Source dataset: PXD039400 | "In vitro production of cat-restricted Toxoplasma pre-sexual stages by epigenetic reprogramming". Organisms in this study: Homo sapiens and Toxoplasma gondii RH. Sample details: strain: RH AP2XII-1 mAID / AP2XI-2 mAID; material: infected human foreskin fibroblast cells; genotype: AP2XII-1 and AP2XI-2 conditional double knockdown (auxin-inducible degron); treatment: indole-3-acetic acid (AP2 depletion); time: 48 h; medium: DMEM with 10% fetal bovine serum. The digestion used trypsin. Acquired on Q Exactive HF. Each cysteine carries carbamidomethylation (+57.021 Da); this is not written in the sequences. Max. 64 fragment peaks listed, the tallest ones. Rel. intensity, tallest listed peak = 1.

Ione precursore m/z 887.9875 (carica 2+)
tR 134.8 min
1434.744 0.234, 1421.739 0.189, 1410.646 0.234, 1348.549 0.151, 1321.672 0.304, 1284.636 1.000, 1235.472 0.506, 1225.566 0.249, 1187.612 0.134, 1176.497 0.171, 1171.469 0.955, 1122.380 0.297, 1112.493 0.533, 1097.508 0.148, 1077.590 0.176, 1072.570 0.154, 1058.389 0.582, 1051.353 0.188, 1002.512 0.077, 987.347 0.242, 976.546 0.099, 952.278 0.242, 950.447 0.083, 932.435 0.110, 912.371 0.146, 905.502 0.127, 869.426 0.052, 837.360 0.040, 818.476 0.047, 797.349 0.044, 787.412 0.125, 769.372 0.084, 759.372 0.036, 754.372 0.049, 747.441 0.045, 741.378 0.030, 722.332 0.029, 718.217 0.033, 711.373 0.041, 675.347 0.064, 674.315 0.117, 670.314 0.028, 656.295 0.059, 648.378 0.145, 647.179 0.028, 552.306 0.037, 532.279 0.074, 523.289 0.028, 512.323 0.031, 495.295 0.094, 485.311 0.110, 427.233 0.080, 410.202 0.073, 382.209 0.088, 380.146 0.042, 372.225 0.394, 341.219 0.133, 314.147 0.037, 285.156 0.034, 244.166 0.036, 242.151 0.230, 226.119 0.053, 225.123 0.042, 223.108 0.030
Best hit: LQVIDETASAVYLPQK
How sure: near certain
PTMs: none
Calculated monoisotopic mass: 1773.9513 Da
Mass error: +5.2 ppm
Explained intensity: 21%
Cleavages seen: 11 of 15
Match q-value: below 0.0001
Annotated peaks: {"b2-NH3": 225.123, "b2": 242.151, "b3": 341.219, "y3": 372.225, "y4": 485.311, "b5-NH3": 552.306, "y5": 648.378, "y6": 747.441, "y7": 818.476, "y8": 905.502, "y9": 976.546, "y10": 1077.590, "y12": 1321.672, "y13": 1434.744}